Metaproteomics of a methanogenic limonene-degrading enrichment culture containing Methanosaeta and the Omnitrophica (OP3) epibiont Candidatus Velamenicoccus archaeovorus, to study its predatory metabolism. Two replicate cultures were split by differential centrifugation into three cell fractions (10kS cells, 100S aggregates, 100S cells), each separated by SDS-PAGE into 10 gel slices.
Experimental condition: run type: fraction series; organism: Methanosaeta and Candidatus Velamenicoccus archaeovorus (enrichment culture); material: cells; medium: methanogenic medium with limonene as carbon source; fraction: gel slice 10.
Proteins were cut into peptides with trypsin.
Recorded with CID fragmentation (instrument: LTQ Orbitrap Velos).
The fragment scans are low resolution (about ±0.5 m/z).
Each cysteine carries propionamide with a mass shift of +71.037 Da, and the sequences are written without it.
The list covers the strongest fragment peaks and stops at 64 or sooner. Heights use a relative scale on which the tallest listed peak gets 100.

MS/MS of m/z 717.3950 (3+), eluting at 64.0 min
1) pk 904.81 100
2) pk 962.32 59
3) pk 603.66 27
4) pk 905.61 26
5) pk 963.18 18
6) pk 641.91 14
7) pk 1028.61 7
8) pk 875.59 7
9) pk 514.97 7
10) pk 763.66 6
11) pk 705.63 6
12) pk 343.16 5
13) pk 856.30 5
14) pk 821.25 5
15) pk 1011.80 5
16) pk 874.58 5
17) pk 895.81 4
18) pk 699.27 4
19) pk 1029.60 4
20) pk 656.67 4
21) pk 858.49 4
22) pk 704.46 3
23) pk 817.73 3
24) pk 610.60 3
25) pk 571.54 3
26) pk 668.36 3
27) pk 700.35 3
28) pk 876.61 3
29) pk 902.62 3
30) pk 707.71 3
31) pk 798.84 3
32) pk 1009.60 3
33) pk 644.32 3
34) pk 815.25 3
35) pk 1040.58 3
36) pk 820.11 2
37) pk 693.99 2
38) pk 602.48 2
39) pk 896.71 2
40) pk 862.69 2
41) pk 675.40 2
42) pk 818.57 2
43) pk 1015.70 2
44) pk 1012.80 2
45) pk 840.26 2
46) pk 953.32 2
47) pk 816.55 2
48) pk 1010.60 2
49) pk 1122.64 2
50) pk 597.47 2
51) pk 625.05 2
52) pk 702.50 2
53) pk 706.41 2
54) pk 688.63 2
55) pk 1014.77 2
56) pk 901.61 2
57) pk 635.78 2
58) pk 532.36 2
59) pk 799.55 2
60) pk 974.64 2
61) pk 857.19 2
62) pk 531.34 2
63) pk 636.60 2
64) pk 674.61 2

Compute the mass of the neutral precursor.
2149.163 Da [(m/z − 1.00728) × 3].

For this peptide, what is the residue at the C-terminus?
K, lysine.

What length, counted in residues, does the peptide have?
Residues: 21.

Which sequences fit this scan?
AGVDPNATLGLLPDAEIDKLK (very high)

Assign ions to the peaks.
343.16	b4
571.54	y10(2+)
603.66	y17(3+)
641.91	y18(3+)
656.67	y12(2+)
763.66	y14(2+)
904.81	y17(2+)
962.32	y18(2+)
1009.60	b11
1010.60	b11 13C
1011.80	y19(2+)
1028.61	y9
1029.60	y9 13C